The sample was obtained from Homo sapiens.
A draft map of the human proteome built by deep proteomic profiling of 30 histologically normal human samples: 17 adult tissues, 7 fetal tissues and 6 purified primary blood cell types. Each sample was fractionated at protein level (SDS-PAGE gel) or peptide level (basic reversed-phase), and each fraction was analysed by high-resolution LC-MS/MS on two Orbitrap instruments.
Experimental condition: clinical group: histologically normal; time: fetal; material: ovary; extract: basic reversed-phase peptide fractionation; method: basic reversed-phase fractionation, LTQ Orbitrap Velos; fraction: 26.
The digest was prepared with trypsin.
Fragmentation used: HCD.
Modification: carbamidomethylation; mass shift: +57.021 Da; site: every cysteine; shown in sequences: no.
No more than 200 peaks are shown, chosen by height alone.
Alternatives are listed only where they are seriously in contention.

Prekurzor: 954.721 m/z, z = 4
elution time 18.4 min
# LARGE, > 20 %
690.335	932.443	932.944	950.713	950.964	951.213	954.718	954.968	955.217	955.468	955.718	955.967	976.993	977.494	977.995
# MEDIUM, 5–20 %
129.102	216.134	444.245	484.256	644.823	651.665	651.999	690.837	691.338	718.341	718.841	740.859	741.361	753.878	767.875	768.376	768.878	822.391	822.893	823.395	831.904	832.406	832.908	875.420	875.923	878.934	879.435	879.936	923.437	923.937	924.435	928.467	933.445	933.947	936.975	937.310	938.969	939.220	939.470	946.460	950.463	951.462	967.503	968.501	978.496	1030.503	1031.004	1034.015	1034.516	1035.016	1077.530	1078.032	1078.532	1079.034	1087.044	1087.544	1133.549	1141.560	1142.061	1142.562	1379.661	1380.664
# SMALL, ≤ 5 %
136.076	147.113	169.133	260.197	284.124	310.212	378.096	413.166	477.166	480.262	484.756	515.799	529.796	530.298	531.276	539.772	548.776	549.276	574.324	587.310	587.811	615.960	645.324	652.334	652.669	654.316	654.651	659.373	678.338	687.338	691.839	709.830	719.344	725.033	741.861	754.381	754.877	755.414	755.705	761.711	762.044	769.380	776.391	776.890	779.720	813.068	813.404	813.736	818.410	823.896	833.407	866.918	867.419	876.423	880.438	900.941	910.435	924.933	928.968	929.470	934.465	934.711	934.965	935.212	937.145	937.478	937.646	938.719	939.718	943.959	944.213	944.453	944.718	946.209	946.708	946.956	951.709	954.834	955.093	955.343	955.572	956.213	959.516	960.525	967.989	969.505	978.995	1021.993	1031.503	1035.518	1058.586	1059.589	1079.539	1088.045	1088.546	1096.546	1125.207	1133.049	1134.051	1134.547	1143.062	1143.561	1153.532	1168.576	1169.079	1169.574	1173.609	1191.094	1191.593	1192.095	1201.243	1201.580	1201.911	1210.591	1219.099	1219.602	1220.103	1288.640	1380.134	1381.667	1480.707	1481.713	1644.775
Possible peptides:
#1 SKEVSKSNVVDDM(ox)VQSNPVLYTPGEEPDHCVVIK | 0.99
PTMs: oxidation on M13
Molecular formula: C163H263N43O58S2
Calculated monoisotopic mass: 3814.8394 Da
Matched intensity: 79%
Cleavages seen: 22 of 33
Order not fixed by the main ion series: S1-K2, E3-V4, S7-V9, P23-E25, P27-V32
Assigned peaks:
ion	m/z
y1-H2O	129.102
immonium Y	136.076
y1	147.113
b2	216.134
y2	260.197
internal-PGE	284.124
internal-PVL	310.212
internal-DDM(ox)	378.096
internal-PGEE	413.166
b4	444.245
internal-VDDM(ox)	477.166
b9++	480.262
y8++	484.256
y8++ isotope	484.756
b10++	529.796
b10++ isotope	530.298
b5	531.276
y9-H2O++	539.772
y9++	548.776
y9++ isotope	549.276
internal-PVLYT	574.324
b11++	587.310
b11++ isotope	587.811
b12++	644.823
b12++ isotope	645.324
y17+++	651.665
y17+++ isotope	651.999
y17+++ 2nd isotope	652.334
y17+++ 3rd isotope	652.669
b18+++	654.316
b18+++ isotope	654.651
b6	659.373
b19+++	687.338
y12++	690.335
y12++ isotope	690.837
y12++ 2nd isotope	691.338
y12++ 3rd isotope	691.839
b13-NH3++	709.830
b13++	718.341
b13++ isotope	718.841
b13++ 2nd isotope	719.344
b20+++	725.033
y13++	740.859
y13++ isotope	741.361
y13++ 2nd isotope	741.861
b14++	767.875
b14++ isotope	768.376
b14++ 2nd isotope	768.878
b14++ 3rd isotope	769.380
b22+++	813.068
b22+++ isotope	813.404
b22+++ 2nd isotope	813.736
y14++	822.391
b15-H2O++	822.893
b15-H2O++ isotope	823.395
b15-H2O++ 2nd isotope	823.896
b15++	831.904
b15++ isotope	832.406
b15++ 2nd isotope	832.908
b15++ 3rd isotope	833.407
b16++	875.420
b16++ isotope	875.923
b16++ 2nd isotope	876.423
y15++	878.934
y15++ isotope	879.435
y15++ 2nd isotope	879.936
y15++ 3rd isotope	880.438
y32++++	900.941
b17-H2O++	923.437
b17-NH3++	923.937
b17-NH3++ isotope	924.435
b17-NH3++ 2nd isotope	924.933
y16++	928.467
y16++ isotope	928.968
y16++ 2nd isotope	929.470
b17++	932.443
b17++ isotope	932.944
b17++ 2nd isotope	933.445
b17++ 3rd isotope	933.947
parent-CH4SO++++	938.719
parent-CH4SO++++ isotope	938.969
parent-CH4SO++++ 2nd isotope	939.220
parent-CH4SO++++ 3rd isotope	939.470
b26+++	950.463
parent++++	954.718
parent++++ isotope	954.968
parent++++ 2nd isotope	955.217
parent++++ 3rd isotope	955.468
b9	959.516
b9 isotope	960.525
y8	967.503
y17-H2O++	967.989
y8 isotope	968.501
y8 2nd isotope	969.505
y17++	976.993
y17++ isotope	977.494
y17++ 2nd isotope	977.995
y17++ 3rd isotope	978.496
b19-NH3++	1021.993
b19++	1030.503
b19++ isotope	1031.004
b19++ 2nd isotope	1031.503
y18++	1034.015
y18++ isotope	1034.516
y18++ 2nd isotope	1035.016
y18++ 3rd isotope	1035.518
b10	1058.586
b10 isotope	1059.589
y19++	1077.530
b20-H2O++	1078.032
b20-H2O++ isotope	1078.532
b20-H2O++ 2nd isotope	1079.034
b20-H2O++ 3rd isotope	1079.539
b20++	1087.044
b20++ isotope	1087.544
b20++ 2nd isotope	1088.045
b20++ 3rd isotope	1088.546
y9	1096.546
y20-NH3++	1133.049
y20-NH3++ isotope	1133.549
y20-NH3++ 2nd isotope	1134.051
y20-NH3++ 3rd isotope	1134.547
y20++	1141.560
y20++ isotope	1142.061
y20++ 2nd isotope	1142.562
y20++ 3rd isotope	1143.062
b21++	1168.576
b21++ isotope	1169.079
b21++ 2nd isotope	1169.574
b11	1173.609
y21++	1191.094
y21++ isotope	1191.593
y21++ 2nd isotope	1192.095
b22-NH3++	1210.591
b22++	1219.099
b22++ isotope	1219.602
b22++ 2nd isotope	1220.103
b12	1288.640
y12	1379.661
y12 isotope	1380.664
y12 2nd isotope	1381.667
y13	1480.707
y13 isotope	1481.713